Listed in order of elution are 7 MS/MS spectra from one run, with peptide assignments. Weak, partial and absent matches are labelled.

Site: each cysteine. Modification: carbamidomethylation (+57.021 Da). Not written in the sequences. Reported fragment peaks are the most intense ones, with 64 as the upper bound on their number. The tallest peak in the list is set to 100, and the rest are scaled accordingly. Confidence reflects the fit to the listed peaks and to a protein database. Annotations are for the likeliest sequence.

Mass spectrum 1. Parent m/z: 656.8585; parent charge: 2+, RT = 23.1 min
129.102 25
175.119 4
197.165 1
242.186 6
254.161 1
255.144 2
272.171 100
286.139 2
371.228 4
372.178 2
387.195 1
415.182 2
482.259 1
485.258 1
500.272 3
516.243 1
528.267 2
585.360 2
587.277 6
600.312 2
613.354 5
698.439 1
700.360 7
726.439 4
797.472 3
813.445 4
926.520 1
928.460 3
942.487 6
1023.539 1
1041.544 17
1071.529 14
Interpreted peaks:
272.171,y2
1041.544,b8
175.119,y1
255.144,y2-NH3
926.520,b7
254.161,y2-H2O
1023.539,b8-H2O
387.195,y3
Peptide call: KWK(+14.02)QNNLDPR [0.85]; another sequence or form [0.15]
Precursor mass error: -1.8 ppm; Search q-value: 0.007; Measured neutral mass: 1311.702 Da; Residues the ladder does not order: K1-L7

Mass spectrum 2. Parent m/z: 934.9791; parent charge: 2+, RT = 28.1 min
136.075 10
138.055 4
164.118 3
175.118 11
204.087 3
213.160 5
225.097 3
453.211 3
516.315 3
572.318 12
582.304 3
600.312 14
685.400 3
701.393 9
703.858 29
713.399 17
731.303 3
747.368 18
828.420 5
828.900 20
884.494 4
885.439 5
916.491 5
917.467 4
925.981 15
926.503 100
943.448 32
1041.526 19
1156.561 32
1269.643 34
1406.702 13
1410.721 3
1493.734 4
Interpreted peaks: nothing assigned
Peptide call: no reliable match
Measured neutral mass: 1867.944 Da

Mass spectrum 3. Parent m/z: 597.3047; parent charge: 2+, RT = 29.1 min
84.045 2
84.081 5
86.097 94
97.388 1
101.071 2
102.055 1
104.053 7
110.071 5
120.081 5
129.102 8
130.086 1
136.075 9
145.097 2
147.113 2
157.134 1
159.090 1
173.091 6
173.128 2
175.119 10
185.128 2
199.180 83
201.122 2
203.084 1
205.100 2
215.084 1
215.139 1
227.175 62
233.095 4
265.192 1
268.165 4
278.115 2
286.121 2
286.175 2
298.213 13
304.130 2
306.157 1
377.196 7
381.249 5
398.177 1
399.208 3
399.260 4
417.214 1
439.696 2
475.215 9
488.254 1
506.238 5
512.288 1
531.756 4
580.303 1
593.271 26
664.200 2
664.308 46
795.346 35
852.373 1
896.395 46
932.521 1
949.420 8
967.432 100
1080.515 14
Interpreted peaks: nothing assigned
Peptide call: not identified
Measured neutral mass: 1192.595 Da

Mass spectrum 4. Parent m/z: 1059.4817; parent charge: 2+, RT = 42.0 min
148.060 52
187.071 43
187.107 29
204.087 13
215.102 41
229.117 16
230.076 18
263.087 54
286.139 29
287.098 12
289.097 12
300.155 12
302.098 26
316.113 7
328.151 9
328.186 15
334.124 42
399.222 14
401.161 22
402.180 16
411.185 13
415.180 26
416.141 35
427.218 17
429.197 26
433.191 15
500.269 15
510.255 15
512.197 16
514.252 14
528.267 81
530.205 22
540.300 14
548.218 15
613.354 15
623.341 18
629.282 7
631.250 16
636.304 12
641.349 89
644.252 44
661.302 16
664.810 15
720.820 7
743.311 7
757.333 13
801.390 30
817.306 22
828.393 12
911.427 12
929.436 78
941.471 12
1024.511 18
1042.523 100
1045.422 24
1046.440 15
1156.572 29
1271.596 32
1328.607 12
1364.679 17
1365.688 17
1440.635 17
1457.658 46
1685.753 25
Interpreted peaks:
1042.523,b9
641.349,b6
528.267,b5
929.436,b8
263.087,y2
148.060,y1
1457.658,b13
187.071,int. GE
334.124,y3
215.102,int. DV
416.141,int. NDGE
1271.596,b11
801.390,b7
286.139,b3
1156.572,b10
187.107,int. DV-CO
415.180,y4-H2O
429.197,b4
302.098,int. DGE
1685.753,b15
530.205,y5-H2O
1024.511,b9-H2O
623.341,b6-H2O
230.076,int. ND
1440.635,b13-NH3
427.218,int. PSE(+14.02)V
402.180,int. ICQ
661.302,y6
229.117,int. ID
500.269,a5
548.218,y5
328.186,int. IDV
433.191,y4
510.255,b5-H2O
613.354,a6
399.222,int. IDVA
540.300,int. PSE(+14.02)VI
411.185,b4-H2O
911.427,b8-H2O
1328.607,b12
300.155,int. GEI
287.098,int. NDG
289.097,int. CQ
328.151,int. PSE(+14.02)
316.113,y3-H2O
Peptide call: TPSE(+14.02)VICQINDGEIDVADE [0.80]; another sequence or form [0.20]
Measured neutral mass: 2116.949 Da

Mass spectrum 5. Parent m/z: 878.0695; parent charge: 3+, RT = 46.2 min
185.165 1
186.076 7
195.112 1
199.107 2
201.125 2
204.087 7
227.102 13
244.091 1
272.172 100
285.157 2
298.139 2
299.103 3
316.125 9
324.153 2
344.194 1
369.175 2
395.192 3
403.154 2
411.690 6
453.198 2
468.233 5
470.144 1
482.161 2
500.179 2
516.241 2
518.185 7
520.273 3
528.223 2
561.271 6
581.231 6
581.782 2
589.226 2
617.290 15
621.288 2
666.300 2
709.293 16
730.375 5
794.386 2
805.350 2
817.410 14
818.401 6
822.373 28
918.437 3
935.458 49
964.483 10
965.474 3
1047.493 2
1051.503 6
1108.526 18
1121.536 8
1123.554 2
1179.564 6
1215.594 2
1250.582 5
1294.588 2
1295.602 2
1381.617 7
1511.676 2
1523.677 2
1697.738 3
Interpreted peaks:
272.172,y2
935.458,b8
822.373,b7
1108.526,y10
709.293,b6
617.290,y5
817.410,y7
964.483,y8
1121.536,b9
518.185,int. WESD
1381.617,y13
581.231,b5
1051.503,y9
561.271,b9++
1179.564,y11
411.690,b7++
1250.582,b10
730.375,y6
468.233,b8++
918.437,b8-NH3
482.161,b4
805.350,b7-NH3
1295.602,y12 M+1
1294.588,y12
1523.677,b13
516.241,y4
201.125,int. SI
244.091,int. DAG
Peptide call: HNDDVQLIWESDAGSFSITEDPR picked at isotope +1 [0.99]
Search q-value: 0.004; Measured neutral mass: 2631.187 Da (M+1 peak); Residues the ladder does not order: H1-D4, E20-D21, P22-R23

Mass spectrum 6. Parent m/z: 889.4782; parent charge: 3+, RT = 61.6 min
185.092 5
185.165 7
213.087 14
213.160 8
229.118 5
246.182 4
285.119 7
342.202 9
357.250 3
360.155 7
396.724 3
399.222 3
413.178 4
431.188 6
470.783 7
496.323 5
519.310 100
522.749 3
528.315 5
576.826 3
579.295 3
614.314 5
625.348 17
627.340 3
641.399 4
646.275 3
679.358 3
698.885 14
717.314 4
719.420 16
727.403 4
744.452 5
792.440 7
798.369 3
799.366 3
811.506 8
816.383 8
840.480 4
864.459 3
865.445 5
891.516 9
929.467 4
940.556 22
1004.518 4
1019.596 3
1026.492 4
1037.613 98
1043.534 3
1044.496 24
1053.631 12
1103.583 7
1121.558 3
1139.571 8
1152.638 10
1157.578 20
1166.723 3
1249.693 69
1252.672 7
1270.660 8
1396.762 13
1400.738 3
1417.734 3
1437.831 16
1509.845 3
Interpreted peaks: nothing assigned
Peptide call: none found
Measured neutral mass: 2665.413 Da

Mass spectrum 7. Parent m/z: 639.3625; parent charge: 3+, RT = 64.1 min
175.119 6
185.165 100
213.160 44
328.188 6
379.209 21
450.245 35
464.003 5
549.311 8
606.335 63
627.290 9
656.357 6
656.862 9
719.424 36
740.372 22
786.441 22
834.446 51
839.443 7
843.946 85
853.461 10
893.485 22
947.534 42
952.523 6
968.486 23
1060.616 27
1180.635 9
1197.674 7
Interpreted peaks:
185.165,a2
606.335,y6
834.446,y8
213.160,b2
947.534,y9
719.424,y7
450.245,y4
1060.616,y10
786.441,y14++
379.209,y3
853.461,b7
1180.635,y11-NH3
656.862,y12++ M+1
549.311,y5
1197.674,y11
175.119,y1
656.357,y12++
Peptide call: IVEFLNHLIDIGVAGFR picked at isotope +3 [0.99]
Measured neutral mass: 1915.066 Da (M+3 peak); Residues the ladder does not order: I1-V2, F4-L5, G15-F16

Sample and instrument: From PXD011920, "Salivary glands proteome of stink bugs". Salivary glands of four mature females per species dissected, sonicated in extraction buffer, centrifuged; reduced, alkylated, 2D Clean-Up Kit, in-solution trypsin digestion; nanoLC-ESI Q Exactive Plus, positive mode. Sample conditions: material: salivary glands (mature females); extract: soluble protein, trypsin digest. The enzyme used for digestion was trypsin. Run on Q Exactive Plus.